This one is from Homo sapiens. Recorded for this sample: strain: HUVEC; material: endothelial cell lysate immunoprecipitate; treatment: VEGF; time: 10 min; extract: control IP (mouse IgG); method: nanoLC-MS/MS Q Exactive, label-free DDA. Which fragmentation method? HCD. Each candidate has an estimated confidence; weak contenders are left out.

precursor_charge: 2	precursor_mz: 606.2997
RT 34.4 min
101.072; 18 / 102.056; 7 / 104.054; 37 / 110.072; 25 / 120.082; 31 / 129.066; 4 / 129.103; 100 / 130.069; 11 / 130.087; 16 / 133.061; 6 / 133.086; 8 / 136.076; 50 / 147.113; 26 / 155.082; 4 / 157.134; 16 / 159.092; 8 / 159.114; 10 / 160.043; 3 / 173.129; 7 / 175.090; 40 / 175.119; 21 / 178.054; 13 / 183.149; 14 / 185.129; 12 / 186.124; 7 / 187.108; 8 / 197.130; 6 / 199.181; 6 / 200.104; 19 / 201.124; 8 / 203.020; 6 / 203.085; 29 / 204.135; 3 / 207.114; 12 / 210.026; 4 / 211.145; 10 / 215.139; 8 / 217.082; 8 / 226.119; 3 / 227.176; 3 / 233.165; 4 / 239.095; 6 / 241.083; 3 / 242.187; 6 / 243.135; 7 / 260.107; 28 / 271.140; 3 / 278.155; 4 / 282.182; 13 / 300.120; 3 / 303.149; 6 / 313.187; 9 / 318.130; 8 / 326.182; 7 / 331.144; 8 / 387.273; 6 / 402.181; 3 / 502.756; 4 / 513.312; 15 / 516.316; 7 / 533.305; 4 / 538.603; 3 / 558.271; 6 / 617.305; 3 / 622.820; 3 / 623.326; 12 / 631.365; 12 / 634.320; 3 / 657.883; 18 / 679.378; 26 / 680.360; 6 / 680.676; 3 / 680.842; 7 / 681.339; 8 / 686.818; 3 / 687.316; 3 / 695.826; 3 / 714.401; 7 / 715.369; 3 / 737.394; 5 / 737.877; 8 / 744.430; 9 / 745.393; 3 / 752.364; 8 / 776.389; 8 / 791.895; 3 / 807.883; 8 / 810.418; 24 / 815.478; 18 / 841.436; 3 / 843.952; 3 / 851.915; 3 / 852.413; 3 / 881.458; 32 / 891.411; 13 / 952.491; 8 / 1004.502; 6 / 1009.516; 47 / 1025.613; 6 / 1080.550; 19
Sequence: MAGAAMYELVR (confidence 99%)
PTMs: none
Molecular formula: C52H86N14O15S2
Share of listed intensity explained: 37%
Backbone bonds with an ion: 9 of 10
Taxon: Homo sapiens
Observed mass: 1210.585 Da
Residues whose order the peaks leave open: L9-V10
Peaks accounted for: imm. Y 136.076 | y9 1009.516 | a2 175.090 | imm. M 104.054 | y7 881.458 | b2 203.085 | b3 260.107 | y5 679.378 | y6 810.418 | y1 175.119 | int AGA 200.104 | y10 1080.550 | b4 331.144 | y8 952.491 | y4 516.316 | imm. E 102.056 | a4 303.149 | y3 387.273 | b5 402.181 | int AGAA 271.140